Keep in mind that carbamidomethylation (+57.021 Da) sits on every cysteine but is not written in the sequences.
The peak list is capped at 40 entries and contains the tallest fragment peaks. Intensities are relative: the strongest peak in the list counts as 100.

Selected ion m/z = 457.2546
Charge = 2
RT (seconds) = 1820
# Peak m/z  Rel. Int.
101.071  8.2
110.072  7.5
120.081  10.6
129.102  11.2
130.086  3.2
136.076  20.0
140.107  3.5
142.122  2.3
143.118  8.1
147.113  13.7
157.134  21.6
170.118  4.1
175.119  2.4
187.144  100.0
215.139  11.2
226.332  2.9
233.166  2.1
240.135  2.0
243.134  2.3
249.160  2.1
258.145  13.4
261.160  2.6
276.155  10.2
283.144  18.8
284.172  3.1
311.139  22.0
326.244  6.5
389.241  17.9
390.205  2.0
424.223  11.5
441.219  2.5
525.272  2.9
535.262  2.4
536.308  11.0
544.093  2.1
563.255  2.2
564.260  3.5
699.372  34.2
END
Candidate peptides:
1) YFLTIEK 95%
Calculated mass: 912.4957 Da | Matched intensity: 38% | Observed mass: 912.495 Da | Residues the ladder does not order: Y1-F2
Peak labels:
120.08 → imm. F
129.10 → y1-18
130.09 → y1-17
136.08 → imm. Y
147.11 → y1
258.15 → y2-18
276.16 → y2
283.14 → a2
311.14 → b2
389.24 → y3
424.22 → b3
525.27 → b4

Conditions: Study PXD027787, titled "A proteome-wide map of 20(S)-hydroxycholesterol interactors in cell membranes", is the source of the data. Species sampled: Mus musculus. Sample details: strain: NIH3T3; material: cell lysate; extract: biotinylated 20(S)-hydroxycholesterol probe pulldown. enzyme=trypsin. Fragment ions were generated by HCD.